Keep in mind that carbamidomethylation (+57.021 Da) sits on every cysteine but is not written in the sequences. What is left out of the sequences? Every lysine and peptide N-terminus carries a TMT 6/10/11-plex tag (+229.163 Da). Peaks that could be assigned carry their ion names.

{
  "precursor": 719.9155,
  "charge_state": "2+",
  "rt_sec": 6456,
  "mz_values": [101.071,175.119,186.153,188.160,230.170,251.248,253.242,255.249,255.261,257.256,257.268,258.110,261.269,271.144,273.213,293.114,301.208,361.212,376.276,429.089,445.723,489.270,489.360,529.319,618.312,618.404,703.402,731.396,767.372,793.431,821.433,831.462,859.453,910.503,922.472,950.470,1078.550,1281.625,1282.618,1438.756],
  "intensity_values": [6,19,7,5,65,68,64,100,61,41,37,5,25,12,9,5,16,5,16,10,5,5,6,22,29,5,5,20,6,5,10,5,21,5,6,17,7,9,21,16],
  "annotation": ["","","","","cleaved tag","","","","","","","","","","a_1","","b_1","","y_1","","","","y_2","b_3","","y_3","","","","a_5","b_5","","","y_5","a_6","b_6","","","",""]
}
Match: ALDYEEIK - 90%
PTMs: only the fixed ones; Formula: C60[13C]8H109N11[15N]2O20; Intensity explained: 23%; Protein: Desmoglein-2-like (DSG2, A0A3Q2EIL3); Location: 319-326

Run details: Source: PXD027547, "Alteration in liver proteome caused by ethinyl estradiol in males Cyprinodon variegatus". Taxonomy: Cyprinodon variegatus. Conditions of this sample: run type: fraction series; material: liver; sex: male; TMT mix: 5 ethinyl estradiol 100 ng/L pools and 5 solvent control (DMSO) pools; time: 7 days exposure. The digest was prepared with trypsin. The instrument used was LTQ Orbitrap Elite.